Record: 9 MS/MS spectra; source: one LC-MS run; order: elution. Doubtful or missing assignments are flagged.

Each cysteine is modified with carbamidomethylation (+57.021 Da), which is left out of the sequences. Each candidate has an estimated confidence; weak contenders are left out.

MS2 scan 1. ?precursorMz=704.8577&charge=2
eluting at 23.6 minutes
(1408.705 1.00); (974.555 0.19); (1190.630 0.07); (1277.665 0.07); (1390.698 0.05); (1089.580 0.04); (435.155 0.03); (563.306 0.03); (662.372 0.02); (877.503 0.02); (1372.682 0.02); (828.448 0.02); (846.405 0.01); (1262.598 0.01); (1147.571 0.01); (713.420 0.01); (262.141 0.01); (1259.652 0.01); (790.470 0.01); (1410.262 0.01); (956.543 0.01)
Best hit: MSTDPSKVSTIDK 99%
Explained intensity: 94%
Backbone bonds with an ion: 10 of 12
Protein: DUF4843 domain-containing protein (D1632_03605, A0A3M7LHJ0)
Order not fixed by the main ion series: S9-I11
Identified fragments: 262.141 (y(2)), 435.155 (b(4)), 563.306 (y(5)), 662.372 (y(6)), 790.470 (y(7)), 846.405 (b(8)), 877.503 (y(8)), 956.543 (y(9)-18), 974.555 (y(9)), 1089.580 (y(10)), 1147.571 (b(11)), 1190.630 (y(11)), 1259.652 (y(12)-18), 1262.598 (b(12)), 1277.665 (y(12)), 1408.705 (p)

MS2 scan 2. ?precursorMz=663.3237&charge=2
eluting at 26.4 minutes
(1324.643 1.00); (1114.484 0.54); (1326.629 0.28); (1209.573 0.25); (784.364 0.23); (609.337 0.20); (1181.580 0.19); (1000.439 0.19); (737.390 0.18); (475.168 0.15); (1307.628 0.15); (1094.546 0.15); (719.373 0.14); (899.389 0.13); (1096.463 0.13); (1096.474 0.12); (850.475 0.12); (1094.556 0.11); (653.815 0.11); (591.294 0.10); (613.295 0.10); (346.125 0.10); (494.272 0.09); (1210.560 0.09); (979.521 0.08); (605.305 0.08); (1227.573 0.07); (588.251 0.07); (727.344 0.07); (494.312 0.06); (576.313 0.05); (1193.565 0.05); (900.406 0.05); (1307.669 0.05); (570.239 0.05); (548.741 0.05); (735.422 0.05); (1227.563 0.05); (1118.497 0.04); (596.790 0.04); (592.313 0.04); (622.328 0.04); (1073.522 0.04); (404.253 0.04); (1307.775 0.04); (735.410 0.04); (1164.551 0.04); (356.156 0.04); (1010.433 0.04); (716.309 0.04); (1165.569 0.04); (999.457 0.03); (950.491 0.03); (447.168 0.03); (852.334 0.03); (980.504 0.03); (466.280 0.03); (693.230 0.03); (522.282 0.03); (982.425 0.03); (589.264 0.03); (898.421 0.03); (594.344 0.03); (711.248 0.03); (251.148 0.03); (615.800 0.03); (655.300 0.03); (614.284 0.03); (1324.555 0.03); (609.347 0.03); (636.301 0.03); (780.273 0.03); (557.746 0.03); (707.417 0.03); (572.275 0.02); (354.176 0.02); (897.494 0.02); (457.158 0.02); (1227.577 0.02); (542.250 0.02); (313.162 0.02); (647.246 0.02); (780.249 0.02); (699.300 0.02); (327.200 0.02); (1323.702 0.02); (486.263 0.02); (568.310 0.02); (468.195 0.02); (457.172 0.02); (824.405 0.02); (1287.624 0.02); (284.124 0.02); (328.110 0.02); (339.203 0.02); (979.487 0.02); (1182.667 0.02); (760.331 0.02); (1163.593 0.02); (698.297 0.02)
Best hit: VINTNGCYSVAK 90%
Explained intensity: 12%
Backbone bonds with an ion: 5 of 11
Order not fixed by the main ion series: V1-N3, C7-Y8, S9-K12
Identified fragments: 327.200 (b(3)), 404.253 (y(4)), 548.741 (y(10)-17^2+), 727.344 (y(6)), 784.364 (y(7)), 898.421 (y(8)), 982.425 (y(9)-17), 999.457 (y(9)), 1096.474 (y(10)-17), 1209.573 (y(11)-17)

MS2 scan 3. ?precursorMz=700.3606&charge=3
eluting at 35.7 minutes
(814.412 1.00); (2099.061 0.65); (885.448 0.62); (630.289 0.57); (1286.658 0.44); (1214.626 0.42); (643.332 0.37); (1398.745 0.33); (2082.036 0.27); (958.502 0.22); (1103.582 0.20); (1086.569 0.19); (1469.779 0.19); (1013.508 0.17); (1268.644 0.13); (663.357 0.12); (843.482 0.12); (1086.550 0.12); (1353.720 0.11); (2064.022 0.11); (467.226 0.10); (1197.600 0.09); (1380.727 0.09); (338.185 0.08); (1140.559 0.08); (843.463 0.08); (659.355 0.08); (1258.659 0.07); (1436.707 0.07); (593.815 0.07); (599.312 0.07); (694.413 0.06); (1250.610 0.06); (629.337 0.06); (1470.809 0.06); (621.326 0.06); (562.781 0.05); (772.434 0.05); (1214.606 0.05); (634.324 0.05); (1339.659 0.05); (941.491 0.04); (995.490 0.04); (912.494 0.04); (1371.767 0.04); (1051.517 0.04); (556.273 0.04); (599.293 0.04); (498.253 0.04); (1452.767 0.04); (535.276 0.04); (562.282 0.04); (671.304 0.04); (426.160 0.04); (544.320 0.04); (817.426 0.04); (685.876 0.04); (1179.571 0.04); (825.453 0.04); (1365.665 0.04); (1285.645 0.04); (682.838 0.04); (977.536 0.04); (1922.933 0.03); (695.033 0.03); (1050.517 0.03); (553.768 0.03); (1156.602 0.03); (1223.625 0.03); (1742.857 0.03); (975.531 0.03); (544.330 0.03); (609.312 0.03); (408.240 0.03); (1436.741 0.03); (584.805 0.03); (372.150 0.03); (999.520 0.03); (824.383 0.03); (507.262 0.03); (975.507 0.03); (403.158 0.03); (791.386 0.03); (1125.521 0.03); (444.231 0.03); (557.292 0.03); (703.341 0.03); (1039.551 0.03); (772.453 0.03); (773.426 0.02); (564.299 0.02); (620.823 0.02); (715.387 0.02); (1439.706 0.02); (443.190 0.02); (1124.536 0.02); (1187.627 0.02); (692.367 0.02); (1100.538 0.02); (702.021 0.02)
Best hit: KKTWDLADQQALAYEYR 99%
Explained intensity: 62%
Backbone bonds with an ion: 12 of 16
Order not fixed by the main ion series: K1-W4, Y16-R17
Identified fragments: 338.185 (y(2)), 372.150 (internal DQQ), 443.190 (internal ADQQ), 467.226 (y(3)), 498.253 (y(8)-18^2+), 507.262 (y(8)^2+), 535.276 (b(9)-17^2+), 544.320 (b(4)), 562.282 (y(9)-18^2+), 562.781 (y(9)-17^2+), 599.293 (b(10)-17^2+), 630.289 (y(4)), 634.324 (b(11)-18^2+), 643.332 (b(11)^2+), 659.355 (b(5)), 772.434 (b(6)), 814.412 (y(6)), 825.453 (b(7)-18), 843.463 (b(7)), 885.448 (y(7)), 941.491 (b(8)-17), 958.502 (b(8)), 995.490 (y(8)-18), 1013.508 (y(8)), 1086.550 (b(9)), 1124.536 (y(9)-17), 1197.600 (b(10)-17), 1214.626 (b(10)), 1268.644 (b(11)-17), 1285.645 (b(11)), 1380.727 (b(12)-18), 1398.745 (b(12)), 1452.767 (b(13)-17), 1469.779 (b(13)), 2099.061 (p)

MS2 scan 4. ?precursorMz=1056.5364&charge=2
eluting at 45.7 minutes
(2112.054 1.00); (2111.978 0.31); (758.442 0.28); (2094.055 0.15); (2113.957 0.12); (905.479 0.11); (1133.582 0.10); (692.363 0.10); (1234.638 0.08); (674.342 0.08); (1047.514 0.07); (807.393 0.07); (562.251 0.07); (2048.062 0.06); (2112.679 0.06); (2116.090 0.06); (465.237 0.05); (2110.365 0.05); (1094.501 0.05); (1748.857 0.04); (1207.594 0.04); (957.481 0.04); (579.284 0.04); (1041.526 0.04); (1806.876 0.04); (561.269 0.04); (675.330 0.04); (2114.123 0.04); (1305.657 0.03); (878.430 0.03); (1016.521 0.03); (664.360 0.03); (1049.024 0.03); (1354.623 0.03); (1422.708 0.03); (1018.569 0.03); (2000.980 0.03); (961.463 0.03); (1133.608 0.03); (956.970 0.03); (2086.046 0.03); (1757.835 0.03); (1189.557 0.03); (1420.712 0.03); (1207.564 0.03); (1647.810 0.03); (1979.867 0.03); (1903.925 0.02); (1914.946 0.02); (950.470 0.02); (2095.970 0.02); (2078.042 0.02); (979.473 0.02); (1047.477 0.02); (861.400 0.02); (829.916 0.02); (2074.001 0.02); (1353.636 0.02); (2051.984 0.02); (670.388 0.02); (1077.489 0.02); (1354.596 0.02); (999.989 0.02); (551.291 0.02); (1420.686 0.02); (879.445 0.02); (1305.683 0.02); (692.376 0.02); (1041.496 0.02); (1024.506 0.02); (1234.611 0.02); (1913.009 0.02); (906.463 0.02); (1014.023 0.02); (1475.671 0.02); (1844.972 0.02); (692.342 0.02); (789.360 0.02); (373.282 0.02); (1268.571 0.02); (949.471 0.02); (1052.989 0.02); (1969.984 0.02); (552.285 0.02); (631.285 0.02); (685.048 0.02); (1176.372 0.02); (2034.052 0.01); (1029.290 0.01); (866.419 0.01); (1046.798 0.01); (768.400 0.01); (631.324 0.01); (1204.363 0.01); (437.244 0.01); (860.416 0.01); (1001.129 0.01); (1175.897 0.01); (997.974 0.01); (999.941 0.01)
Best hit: LSYTNLDATDIM[Oxidation]PNSSLIK 99%
Explained intensity: 56%
Backbone bonds with an ion: 12 of 18
Protein: SusC/RagA family TonB-linked outer membrane protein (D1632_16910, A0A3M7L7P7)
Order not fixed by the main ion series: S2-Y3, P13-S16, L17-K19
Identified fragments: 373.282 (y(3)), 437.244 (a(4)), 465.237 (b(4)), 561.269 (b(5)-18), 562.251 (b(5)-17), 579.284 (b(5)), 674.342 (b(6)-18), 675.330 (b(6)-17), 692.363 (b(6)), 758.442 (y(7)), 807.393 (b(7)), 860.416 (b(8)-18), 861.400 (b(8)-17), 866.419 (y(16)-17^2+), 878.430 (b(8)), 905.479 (y(8)), 961.463 (b(9)-18), 979.473 (b(9)), 999.989 (y(18)^2+), 1018.569 (y(9)), 1047.514 (p-18^2+), 1077.489 (b(10)-17), 1094.501 (b(10)), 1133.582 (y(10)), 1189.557 (b(11)-18), 1207.594 (b(11)), 1234.638 (y(11)), 1305.683 (y(12)), 1354.623 (b(12)), 1420.712 (y(13)), 1647.810 (y(15)), 1748.857 (y(16)), 2112.054 (p)

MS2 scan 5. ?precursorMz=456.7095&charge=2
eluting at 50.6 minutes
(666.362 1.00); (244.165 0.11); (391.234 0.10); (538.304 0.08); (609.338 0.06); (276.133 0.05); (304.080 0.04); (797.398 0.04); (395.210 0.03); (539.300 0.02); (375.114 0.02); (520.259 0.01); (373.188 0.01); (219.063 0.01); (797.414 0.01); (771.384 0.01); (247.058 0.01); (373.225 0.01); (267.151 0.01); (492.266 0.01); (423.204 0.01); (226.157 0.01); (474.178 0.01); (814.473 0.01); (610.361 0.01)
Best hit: DMMTISSK 45%
Identified fragments: 666.362 (y(6)), 797.398 (y(7))

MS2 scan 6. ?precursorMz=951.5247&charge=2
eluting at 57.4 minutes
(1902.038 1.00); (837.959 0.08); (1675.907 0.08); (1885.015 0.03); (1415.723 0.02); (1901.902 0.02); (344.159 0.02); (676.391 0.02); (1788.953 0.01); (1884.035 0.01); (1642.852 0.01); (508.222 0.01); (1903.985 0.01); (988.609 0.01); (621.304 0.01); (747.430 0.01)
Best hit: LNPQQAFDKLASTIDLK 90%
Explained intensity: 84%
Backbone bonds with an ion: 6 of 16
Protein: T9SS C-terminal target domain-containing protein (D1632_13315, A0A3M7L9C6)
Order not fixed by the main ion series: P3-D8, K9-L10, S12-D15, L16-K17
Identified fragments: 676.391 (y(6)), 747.430 (y(7)), 837.959 (y(15)^2+), 988.609 (y(9)), 1642.852 (b(15)), 1788.953 (y(16)), 1902.038 (p)

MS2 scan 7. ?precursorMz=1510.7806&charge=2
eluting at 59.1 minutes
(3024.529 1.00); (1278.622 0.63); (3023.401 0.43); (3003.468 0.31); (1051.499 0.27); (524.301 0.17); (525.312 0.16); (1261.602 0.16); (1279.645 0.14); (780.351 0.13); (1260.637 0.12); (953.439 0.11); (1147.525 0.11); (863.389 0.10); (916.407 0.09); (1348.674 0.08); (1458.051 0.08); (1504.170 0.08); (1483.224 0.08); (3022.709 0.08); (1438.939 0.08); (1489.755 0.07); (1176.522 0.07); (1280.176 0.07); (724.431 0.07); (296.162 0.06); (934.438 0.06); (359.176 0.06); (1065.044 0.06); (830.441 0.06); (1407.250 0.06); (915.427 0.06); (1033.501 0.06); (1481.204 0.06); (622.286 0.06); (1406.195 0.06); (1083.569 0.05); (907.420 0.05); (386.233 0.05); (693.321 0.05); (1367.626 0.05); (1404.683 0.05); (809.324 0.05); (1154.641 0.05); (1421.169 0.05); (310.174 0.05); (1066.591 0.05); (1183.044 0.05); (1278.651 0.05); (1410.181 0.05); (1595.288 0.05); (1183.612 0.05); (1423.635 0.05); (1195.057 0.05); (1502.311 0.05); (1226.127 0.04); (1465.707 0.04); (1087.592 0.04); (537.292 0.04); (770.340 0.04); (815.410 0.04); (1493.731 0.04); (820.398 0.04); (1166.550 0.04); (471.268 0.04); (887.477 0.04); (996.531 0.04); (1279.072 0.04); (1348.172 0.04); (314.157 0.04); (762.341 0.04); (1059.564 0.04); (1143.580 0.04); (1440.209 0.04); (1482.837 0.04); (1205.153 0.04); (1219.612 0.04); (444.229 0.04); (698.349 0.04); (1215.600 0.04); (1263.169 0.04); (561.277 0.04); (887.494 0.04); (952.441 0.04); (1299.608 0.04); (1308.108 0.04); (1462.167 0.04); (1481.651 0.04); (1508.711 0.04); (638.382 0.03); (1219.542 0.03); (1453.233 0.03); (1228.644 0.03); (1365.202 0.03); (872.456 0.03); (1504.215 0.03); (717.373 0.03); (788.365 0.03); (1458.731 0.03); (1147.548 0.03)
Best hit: GSFTATGASTAVNIPAPTGMTSLYSITIYK 90%
Explained intensity: 28%
Backbone bonds with an ion: 13 of 29
Order not fixed by the main ion series: G1-F3, T4-T6, T10-A11, N13-I14, P15-T21, S22-L23, S25-I26, T27-I28, Y29-K30
Identified fragments: 310.174 (y(2)), 524.301 (y(4)), 622.286 (b(7)), 693.321 (b(8)), 724.431 (y(6)), 762.341 (b(9)-18), 780.351 (b(9)), 863.389 (b(10)-18), 887.494 (y(7)), 934.438 (b(11)-18), 952.441 (b(11)), 1033.501 (b(12)-18), 1051.499 (b(12)), 1087.592 (y(9)), 1147.548 (b(13)-18), 1219.612 (y(24)-18^2+), 1228.644 (y(24)^2+), 1260.637 (b(14)-18), 1261.602 (b(14)-17), 1278.622 (b(14)), 1365.202 (y(27)^2+)

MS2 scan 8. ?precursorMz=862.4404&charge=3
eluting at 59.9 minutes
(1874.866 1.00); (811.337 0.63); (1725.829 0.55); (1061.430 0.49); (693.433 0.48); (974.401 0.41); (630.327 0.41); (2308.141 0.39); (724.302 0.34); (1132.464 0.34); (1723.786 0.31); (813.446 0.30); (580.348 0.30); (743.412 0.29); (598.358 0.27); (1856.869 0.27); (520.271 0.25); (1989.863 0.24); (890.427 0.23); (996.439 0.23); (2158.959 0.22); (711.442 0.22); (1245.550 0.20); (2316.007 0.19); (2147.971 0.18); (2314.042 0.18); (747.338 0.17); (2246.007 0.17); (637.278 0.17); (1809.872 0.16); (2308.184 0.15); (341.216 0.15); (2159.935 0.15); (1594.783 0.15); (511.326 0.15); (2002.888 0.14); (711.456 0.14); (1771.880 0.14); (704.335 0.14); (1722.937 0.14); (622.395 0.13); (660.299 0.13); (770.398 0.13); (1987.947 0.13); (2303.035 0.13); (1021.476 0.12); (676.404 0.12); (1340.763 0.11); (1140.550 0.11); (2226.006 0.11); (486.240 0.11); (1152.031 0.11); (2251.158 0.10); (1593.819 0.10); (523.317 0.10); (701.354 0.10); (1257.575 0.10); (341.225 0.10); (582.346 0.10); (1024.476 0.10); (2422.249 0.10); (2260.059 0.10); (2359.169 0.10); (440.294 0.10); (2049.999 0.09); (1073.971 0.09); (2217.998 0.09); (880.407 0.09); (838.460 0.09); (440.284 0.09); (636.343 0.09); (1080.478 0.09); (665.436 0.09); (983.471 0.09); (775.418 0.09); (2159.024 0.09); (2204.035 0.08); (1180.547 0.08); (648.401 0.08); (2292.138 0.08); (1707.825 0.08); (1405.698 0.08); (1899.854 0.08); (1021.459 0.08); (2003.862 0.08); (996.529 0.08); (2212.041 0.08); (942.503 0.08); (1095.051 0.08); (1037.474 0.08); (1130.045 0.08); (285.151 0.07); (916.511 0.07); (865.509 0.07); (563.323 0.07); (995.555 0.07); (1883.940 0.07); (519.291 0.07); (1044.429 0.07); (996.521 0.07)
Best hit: IINVASIPGLSFQLASYSSNNSM[Oxidation]R 99%
Explained intensity: 40%
Backbone bonds with an ion: 14 of 23
Protein: T9SS C-terminal target domain-containing protein (D1632_04235, A0A3M7LEM2)
Order not fixed by the main ion series: P8-G9, L10-Q13, N20-R24
Identified fragments: 341.216 (b(3)), 440.284 (b(4)), 511.326 (b(5)), 580.348 (b(6)-18), 598.358 (b(6)), 630.327 (internal PGLSFQ), 637.278 (y(5)), 693.433 (b(7)-18), 711.442 (b(7)), 724.302 (y(6)), 747.338 (y(7)-64), 811.337 (y(7)), 865.509 (b(9)), 880.407 (y(16)-18^2+), 974.401 (y(8)), 1061.430 (y(9)), 1132.464 (y(10)), 1245.550 (y(11)), 1340.763 (b(13)), 1856.869 (y(17)-18), 1874.866 (y(17)), 1987.947 (y(18)), 2359.169 (y(22))

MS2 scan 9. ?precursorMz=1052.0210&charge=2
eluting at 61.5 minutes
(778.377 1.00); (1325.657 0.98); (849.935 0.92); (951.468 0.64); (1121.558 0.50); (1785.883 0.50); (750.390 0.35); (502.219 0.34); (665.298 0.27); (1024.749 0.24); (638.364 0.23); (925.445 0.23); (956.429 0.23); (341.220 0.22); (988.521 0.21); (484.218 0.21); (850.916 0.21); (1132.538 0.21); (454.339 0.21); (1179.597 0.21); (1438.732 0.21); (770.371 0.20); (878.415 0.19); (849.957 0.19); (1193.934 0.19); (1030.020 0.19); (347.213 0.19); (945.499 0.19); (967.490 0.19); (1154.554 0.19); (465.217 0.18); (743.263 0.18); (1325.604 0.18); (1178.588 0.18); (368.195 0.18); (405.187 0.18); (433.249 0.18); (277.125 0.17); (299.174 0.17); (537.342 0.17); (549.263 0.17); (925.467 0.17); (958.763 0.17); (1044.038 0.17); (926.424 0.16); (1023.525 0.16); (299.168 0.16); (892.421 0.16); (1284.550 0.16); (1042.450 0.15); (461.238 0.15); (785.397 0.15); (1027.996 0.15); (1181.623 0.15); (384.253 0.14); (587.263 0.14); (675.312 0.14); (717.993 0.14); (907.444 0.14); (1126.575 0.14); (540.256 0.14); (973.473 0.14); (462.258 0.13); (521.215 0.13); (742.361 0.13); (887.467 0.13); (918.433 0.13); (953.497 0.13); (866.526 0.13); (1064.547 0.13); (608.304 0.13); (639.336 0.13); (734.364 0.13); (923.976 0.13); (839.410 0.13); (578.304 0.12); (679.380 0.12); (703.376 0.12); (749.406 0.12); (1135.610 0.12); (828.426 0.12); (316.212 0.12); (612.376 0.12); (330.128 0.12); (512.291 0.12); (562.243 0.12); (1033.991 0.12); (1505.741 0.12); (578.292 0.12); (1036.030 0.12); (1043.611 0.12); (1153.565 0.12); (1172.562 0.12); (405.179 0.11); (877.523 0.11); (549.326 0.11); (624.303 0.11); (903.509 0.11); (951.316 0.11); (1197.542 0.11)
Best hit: SMVSPYIFGGIGGLM[Oxidation]FDAPK 90%
Explained intensity: 35%
Backbone bonds with an ion: 8 of 19
Order not fixed by the main ion series: S1-V3, P5-Y6, G12-K20
Identified fragments: 341.220 (internal IGGL), 405.179 (b(4)), 461.238 (internal SPYI), 465.217 (internal GLM[Oxidation]F), 484.218 (b(5)-18), 665.298 (b(6)), 778.377 (b(7)), 849.935 (y(16)^2+), 887.467 (y(9)-64), 907.444 (b(8)-18), 925.445 (b(8)), 951.468 (y(9)), 1064.547 (y(10)), 1121.558 (y(11)), 1178.588 (y(12)), 1179.597 (y(12) iso1), 1325.657 (y(13)), 1438.732 (y(14)), 1785.883 (y(17))

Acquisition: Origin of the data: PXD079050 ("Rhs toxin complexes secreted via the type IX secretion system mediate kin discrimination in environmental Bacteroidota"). The sample derives from Chryseobacterium nematophagum. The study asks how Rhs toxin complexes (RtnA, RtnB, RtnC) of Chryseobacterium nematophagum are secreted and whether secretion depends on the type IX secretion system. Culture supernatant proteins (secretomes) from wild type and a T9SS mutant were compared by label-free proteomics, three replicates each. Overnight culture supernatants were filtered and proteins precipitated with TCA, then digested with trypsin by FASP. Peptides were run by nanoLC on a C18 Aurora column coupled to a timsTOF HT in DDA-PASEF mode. Sample details: material: culture supernatant (secreted proteins); genotype: wild type; time: overnight culture; extract: TCA precipitation. Proteins were cut into peptides with trypsin. MS used: timsTOF HT.